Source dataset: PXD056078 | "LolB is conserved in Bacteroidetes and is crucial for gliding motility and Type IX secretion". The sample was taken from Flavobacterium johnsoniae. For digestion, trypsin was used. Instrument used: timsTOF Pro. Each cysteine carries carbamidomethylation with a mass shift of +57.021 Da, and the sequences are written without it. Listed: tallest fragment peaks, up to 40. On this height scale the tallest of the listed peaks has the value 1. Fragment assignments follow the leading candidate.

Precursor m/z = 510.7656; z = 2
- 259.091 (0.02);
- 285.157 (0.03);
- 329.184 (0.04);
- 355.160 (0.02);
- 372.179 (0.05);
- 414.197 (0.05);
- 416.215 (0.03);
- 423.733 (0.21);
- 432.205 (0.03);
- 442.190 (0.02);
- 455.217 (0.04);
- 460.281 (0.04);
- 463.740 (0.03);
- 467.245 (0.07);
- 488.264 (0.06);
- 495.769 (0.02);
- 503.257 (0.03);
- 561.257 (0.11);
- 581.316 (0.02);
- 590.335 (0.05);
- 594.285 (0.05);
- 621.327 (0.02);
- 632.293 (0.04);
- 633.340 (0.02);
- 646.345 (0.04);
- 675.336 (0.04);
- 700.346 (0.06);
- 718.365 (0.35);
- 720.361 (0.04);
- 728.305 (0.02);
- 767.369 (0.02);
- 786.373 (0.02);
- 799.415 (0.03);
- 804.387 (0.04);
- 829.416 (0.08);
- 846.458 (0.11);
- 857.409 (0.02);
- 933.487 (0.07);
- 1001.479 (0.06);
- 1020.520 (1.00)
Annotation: 1020.520 [parent], 718.365 [y6], 423.733 [y7^2], 846.458 [y7], 561.257 [b5], 829.416 [y7-NH3], 467.245 [y8^2], 933.487 [y8], 700.346 [y6-H2O], 372.179 [internal EEI], 414.197 [b4-H2O], 460.281 [y4], 329.184 [y3-H2O], 285.157 [b3-H2O], 432.205 [b4], 259.091 [internal EE]
Suggested sequence: SSKEEIEAK (99%)
Molecular formula: C42H73N11O18; Mass error: +3.1 ppm; Explained intensity: 75%; Bonds covered: 5 of 8; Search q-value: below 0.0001; Precursor neutral mass: 1019.517 Da